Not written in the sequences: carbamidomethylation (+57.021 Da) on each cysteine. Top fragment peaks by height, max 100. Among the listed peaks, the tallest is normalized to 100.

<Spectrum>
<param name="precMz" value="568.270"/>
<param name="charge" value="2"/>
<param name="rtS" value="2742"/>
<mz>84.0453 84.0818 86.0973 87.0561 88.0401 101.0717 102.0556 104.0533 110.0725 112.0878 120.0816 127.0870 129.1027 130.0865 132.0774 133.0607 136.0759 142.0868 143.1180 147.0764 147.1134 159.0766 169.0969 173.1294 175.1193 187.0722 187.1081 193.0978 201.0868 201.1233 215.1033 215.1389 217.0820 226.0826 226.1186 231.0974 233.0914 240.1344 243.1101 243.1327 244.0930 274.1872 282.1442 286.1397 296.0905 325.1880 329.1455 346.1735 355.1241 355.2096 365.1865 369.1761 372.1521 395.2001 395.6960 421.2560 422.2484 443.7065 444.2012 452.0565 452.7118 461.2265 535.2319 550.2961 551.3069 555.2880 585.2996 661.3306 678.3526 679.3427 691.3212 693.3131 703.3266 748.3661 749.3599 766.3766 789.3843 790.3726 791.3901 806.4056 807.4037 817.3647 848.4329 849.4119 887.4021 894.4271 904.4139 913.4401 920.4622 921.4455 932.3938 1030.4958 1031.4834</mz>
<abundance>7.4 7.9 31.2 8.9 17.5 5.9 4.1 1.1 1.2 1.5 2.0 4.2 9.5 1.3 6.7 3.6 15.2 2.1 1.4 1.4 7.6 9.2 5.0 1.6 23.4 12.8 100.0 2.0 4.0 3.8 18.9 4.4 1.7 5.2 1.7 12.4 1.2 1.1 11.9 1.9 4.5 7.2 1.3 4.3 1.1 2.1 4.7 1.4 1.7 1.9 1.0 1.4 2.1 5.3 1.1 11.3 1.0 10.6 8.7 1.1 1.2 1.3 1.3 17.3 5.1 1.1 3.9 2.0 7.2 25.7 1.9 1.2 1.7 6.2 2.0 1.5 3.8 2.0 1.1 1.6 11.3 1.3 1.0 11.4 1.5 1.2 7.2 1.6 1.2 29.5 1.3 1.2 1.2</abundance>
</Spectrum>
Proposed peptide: DVNQQ[Deamidated]EFVR (good, 90%) / DVNQ[Deamidated]QEFVR (speculative, 5%)
The doubt is over which residue is modified.
PTMs: deamidation on Q5
Chemical formula: C48H74N14O18
Calculated monoisotopic mass: 1134.5306 Da
Share of listed intensity explained: 56%
From protein: Small ribosomal subunit protein eS19 (RPS19, P39019)
Location: 8-16
Precursor neutral mass: 1134.525 Da
Marked peaks (top candidate): 84.0453: imm. E-18 | 87.0561: imm. N | 88.0401: a1 | 101.0717: imm. Q | 102.0556: imm. E | 112.0878: imm. R-17 | 120.0816: imm. F | 175.1193: y1 | 187.1081: a2 | 215.1033: b2 | 243.1101: internal NQ | 274.1872: y2 | 329.1455: b3 | 372.1521: internal NQQ[Deamidated] | 395.2001: y6-18^2 | 395.6960: y6-17^2 | 421.2560: y3 | 452.7118: y7-17^2 | 461.2265: y7^2 | 550.2961: y4 | 661.3306: y5-18 | 679.3427: y5 | 789.3843: y6-18 | 790.3726: y6-17 | 807.4037: y6 | 904.4139: y7-17 | 921.4455: y7

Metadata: Organism: Homo sapiens. Erythroid cells differentiated in culture from cord blood; proteins digested, peptides separated into 4 SCX fractions, label-free LC-MS/MS on Q Exactive. Proteins were subjected to digestion with trypsin. Fragmentation | HCD.